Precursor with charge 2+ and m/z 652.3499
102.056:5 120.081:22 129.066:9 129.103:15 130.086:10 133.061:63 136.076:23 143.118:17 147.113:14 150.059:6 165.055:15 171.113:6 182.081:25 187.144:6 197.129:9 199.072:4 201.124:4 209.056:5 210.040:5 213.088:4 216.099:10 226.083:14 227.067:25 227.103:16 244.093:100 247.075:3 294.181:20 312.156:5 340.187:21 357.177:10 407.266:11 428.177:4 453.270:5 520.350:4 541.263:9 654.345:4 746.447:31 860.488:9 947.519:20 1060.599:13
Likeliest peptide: DQLSNPELLFK (confident)
Mods: none
Calculated monoisotopic mass: 1302.6820 Da
Mass error: +2.5 ppm
Share of listed intensity explained: 64%
Bond coverage: 8 of 10
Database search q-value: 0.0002
Source protein: DNA-dependent protein kinase catalytic subunit (PRKDC, P78527)
Precursor neutral mass: 1302.685 Da
Peptide ends: one end was not made by the enzyme
Residues whose order the peaks leave open: D1-Q2, P6-E7
Interpreted peaks: 244.09 [b2+], 746.45 [y6+], 227.07 [b2-NH3+], 120.08 [F immonium], 340.19 [internal-PEL], 294.18 [y2+], 947.52 [y8+], 227.10 [internal-PE], 129.10 [y1-H2O+], 226.08 [b2-H2O+], 147.11 [y1+], 1060.60 [y9+], 407.27 [y3+], 130.09 [y1-NH3+], 357.18 [b3+], 216.10 [a2+], 860.49 [y7+], 102.06 [E immonium], 453.27 [internal-PELL], 201.12 [internal-LS], 428.18 [internal-SNPE], 520.35 [y4+]

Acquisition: The sample was taken from Homo sapiens. Experimental condition: material: brain microvessels; extract: tryptic peptides (FASP). The protein sample was treated with trypsin for digestion. The instrument was Q Exactive HF, and the fragmentation method was HCD.